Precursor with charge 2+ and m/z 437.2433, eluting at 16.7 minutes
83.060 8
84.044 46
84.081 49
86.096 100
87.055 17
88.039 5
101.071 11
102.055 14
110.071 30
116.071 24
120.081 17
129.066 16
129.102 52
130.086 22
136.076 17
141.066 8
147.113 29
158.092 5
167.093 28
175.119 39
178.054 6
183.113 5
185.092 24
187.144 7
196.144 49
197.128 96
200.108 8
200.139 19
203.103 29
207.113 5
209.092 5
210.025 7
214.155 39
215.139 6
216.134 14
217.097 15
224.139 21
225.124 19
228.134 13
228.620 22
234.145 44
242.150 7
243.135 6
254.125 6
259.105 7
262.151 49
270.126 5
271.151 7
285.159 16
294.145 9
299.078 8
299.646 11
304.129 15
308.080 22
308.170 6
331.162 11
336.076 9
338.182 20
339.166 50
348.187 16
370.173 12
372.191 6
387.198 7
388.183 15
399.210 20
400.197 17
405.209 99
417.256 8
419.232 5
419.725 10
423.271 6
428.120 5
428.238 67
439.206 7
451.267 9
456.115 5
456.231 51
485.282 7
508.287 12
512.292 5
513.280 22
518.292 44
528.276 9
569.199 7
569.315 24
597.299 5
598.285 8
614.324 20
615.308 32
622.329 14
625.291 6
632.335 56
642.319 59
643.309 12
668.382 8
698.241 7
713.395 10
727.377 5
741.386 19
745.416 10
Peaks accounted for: [(147.113, "y1+ +K"), (234.145, "y2+ +S"), (348.187, "y3+ +N"), (405.209, "y4+ +G"), (518.292, "y5+ +L"), (632.335, "y6+ +N"), (745.416, "y7+ +L"), (242.150, "b2+ +QL"), (727.377, "b7+"), (129.102, "y1-H2O+"), (130.086, "y1-NH3+"), (216.134, "y2-H2O+"), (331.162, "y3-NH3+"), (387.198, "y4-H2O+"), (388.183, "y4-NH3+"), (614.324, "y6-H2O+"), (615.308, "y6-NH3+"), (224.139, "b2-H2O+"), (225.124, "b2-NH3+"), (338.182, "b3-H2O+"), (339.166, "b3-NH3+"), (451.267, "b4-H2O+"), (508.287, "b5-H2O+"), (622.329, "b6-H2O+"), (101.071, "a1+"), (214.155, "a2+"), (428.238, "precursor-H2O++"), (259.105, "internal-GNS"), (84.044, "immonium Q-NH3"), (84.081, "immonium K-NH3"), (86.096, "immonium L/I"), (87.055, "immonium N")]
Suggested sequence: QLNLGNSK (confidence 99%)
Modifications: none
Elemental formula: C36H64N12O13
Theoretical neutral mass: 872.4716 Da
Bond coverage: 7 of 7
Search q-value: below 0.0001
Protein: Protein chup1 (KIW84_022918, A0A9D4YBM3)
Residues: 20-27
Protein's organism: Pisum sativum
Measured neutral mass: 872.472 Da

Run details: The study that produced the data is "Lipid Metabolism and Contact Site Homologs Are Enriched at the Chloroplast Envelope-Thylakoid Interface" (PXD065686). Source organism: Lathyrus oleraceus. Sample details: material: chloroplast membrane fraction; extract: sucrose gradient membrane fraction, in-gel tryptic digest. Enzyme: trypsin. The instrument used was Orbitrap Eclipse.